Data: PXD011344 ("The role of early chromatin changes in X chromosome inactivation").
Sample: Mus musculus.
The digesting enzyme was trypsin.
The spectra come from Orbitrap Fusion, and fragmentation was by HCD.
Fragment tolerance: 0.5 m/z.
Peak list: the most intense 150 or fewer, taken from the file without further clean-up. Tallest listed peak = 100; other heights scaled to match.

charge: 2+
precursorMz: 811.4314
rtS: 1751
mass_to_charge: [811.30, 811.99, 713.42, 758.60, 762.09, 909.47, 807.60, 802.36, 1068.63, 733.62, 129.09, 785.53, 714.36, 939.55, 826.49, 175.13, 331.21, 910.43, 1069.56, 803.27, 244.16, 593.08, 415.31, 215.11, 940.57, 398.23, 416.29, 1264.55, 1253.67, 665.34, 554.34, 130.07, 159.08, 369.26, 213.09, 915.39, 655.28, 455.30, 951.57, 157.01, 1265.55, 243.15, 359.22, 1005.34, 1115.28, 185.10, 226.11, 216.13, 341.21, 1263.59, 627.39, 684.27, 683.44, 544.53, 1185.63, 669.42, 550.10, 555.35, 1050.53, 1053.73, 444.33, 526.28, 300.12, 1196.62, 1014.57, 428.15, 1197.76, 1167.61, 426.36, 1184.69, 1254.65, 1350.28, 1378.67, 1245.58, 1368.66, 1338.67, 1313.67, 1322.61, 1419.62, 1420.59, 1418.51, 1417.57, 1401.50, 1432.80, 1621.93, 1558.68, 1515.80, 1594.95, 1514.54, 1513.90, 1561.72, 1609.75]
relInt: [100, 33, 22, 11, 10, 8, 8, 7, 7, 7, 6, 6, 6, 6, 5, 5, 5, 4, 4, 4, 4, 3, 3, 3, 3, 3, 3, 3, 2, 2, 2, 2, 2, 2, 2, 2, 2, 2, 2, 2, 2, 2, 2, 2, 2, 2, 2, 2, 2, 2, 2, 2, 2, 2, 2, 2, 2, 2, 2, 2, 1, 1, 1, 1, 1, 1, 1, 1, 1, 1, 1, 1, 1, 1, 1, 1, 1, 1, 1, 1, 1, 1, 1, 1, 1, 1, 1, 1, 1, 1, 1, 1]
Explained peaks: y1 at 175.13; y3 at 359.22; y6 at 713.42; y7 at 826.49; y8 at 939.55; y9 at 1068.63; y10 at 1196.62; y11 at 1253.67; y11²⁺ at 627.39; y12 at 1368.66; y13²⁺ at 733.62; y14²⁺ at 762.09; b2 at 157.01; b4 at 369.26; b5 at 426.36; b6 at 554.34; b7 at 683.44; b9 at 909.47; b9²⁺ at 455.30; b12 at 1263.59; y9-H2O at 1050.53; b7-H2O at 665.34; b12-H2O at 1245.58; a2 at 129.09; a3 at 226.11; a5 at 398.23; prec-H2O²⁺ at 802.36; y6 isotope at 714.36; b9 isotope at 910.43; y8 isotope at 940.57; y9 isotope at 1069.56; y10 isotope at 1197.76; y11 isotope at 1254.65
Possible identities: {"VGPDGKELIPQESPR": "99%"}
Modified residues: none
Calculated monoisotopic mass: 1620.8471 Da
From protein: Splicing factor ESS-2 homolog (Ess2, O70279)
Position in protein: 283-297
Taxon: Mus musculus
Observed mass: 1620.848 Da